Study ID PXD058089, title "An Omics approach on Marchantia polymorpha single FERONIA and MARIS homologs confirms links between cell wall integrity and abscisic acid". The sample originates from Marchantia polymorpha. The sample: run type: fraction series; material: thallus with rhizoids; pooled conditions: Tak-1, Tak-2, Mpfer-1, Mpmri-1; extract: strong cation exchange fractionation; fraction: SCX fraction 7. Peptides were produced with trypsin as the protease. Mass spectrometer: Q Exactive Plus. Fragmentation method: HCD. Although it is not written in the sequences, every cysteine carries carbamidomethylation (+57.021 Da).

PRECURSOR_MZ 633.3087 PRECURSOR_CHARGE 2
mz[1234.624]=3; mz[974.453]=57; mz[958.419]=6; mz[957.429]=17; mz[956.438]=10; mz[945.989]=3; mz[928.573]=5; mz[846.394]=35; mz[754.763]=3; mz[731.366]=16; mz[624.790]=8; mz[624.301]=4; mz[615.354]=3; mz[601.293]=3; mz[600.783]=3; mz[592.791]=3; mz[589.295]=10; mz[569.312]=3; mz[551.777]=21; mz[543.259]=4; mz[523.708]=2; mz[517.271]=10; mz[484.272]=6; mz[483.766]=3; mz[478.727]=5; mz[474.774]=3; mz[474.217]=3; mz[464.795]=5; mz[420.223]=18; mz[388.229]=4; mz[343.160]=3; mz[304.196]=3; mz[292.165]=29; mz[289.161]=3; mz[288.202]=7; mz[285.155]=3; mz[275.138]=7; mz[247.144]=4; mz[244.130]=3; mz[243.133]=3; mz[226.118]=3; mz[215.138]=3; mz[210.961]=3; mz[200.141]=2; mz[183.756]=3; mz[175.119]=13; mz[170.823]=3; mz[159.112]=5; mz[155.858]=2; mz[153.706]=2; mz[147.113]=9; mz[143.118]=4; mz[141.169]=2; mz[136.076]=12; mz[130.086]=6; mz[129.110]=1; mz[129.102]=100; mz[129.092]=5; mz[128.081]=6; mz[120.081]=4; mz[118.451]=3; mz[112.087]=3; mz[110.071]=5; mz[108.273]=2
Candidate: YKQDVDEVNR, very strong
Molecular formula: C53H84N16O20
Explained intensity: 51%
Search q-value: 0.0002
Neutral mass: 1264.603 Da
Residues the ladder does not order: V5-D6
Fragment assignments: 974.453 -> y8; 846.394 -> y7; 292.165 -> b2; 551.777 -> y9++; 420.223 -> b3; 957.429 -> y8-NH3; 731.366 -> y6; 175.119 -> y1; 136.076 -> imm. Y; 956.438 -> y8-H2O; 517.271 -> y4; 624.790 -> precursor-NH3++; 275.138 -> b2-NH3; 478.727 -> y8-H2O++; 543.259 -> y9-NH3++; 388.229 -> y3; 624.301 -> precursor-H2O++; 289.161 -> y2; 343.160 -> QDV internal; 112.087 -> imm. R-NH3